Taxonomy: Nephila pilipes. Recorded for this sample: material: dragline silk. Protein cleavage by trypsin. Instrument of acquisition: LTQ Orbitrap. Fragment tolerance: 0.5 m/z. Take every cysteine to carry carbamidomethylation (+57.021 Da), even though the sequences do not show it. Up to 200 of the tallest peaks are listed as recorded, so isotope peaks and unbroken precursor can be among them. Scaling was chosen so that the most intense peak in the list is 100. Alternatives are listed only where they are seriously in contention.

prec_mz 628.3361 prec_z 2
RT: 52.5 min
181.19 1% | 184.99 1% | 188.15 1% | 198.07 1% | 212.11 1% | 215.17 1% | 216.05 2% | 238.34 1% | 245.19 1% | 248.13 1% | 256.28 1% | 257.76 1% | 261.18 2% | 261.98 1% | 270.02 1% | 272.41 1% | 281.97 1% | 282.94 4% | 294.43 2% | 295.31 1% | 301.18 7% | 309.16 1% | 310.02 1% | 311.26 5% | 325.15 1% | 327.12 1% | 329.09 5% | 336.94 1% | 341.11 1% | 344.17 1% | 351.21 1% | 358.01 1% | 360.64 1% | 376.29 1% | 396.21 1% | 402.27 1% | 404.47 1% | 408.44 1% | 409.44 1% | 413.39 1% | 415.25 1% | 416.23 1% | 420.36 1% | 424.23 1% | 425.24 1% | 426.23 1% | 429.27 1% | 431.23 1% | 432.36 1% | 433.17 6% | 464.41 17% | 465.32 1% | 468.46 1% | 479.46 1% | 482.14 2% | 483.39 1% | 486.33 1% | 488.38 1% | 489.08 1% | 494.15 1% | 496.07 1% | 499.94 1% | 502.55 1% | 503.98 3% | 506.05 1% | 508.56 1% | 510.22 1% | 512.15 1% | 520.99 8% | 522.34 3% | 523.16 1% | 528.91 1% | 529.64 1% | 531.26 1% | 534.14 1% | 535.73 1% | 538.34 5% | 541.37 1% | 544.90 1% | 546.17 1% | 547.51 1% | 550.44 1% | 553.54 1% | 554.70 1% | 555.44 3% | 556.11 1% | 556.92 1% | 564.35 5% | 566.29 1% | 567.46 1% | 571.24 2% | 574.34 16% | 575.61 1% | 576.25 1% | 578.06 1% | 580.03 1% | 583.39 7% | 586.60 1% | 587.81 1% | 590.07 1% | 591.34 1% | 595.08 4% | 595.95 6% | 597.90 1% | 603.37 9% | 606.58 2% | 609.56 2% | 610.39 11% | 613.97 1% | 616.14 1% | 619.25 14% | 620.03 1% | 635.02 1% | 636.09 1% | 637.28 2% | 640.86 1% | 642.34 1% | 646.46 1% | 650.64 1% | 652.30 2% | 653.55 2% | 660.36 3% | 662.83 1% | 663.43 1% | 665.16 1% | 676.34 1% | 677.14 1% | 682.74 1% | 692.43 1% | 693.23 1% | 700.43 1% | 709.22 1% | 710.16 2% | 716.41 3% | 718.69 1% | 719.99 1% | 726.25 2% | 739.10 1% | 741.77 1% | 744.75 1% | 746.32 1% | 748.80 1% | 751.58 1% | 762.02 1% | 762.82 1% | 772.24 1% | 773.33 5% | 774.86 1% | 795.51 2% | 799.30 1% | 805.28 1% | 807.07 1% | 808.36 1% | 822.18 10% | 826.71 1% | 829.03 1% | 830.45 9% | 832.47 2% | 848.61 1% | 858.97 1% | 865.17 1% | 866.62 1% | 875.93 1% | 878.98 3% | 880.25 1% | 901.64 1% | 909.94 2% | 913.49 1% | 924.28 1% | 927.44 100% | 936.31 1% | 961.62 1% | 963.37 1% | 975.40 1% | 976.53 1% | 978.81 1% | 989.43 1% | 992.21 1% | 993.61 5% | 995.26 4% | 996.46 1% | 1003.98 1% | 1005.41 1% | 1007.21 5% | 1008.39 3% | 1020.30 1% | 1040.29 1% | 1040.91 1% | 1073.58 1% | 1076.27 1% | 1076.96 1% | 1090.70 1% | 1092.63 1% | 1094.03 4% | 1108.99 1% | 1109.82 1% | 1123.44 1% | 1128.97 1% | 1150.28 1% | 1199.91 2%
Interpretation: AGSLPGGLGLGDGGK, probability 0.99
Formula: C53H90N16O19 | Theoretical neutral mass: 1254.6568 Da | Explained intensity: 49% | Backbone bonds with an ion: 8 of 14 | Neutral mass: 1254.658 Da
Labelled peaks:
  301.18 a(4)+
  311.26 b(4)-H2O+
  329.09 b(4)+
  433.17 y(5)+
  464.41 y(11)++
  520.99 y(12)++
  522.34 b(7)-H2O+
  523.16 b(7)-H2O+ M+1
  564.35 y(13)++
  603.37 y(7)+
  619.25 prec-H2O++
  716.41 y(8)+
  773.33 y(9)+
  830.45 y(10)+
  927.44 y(11)+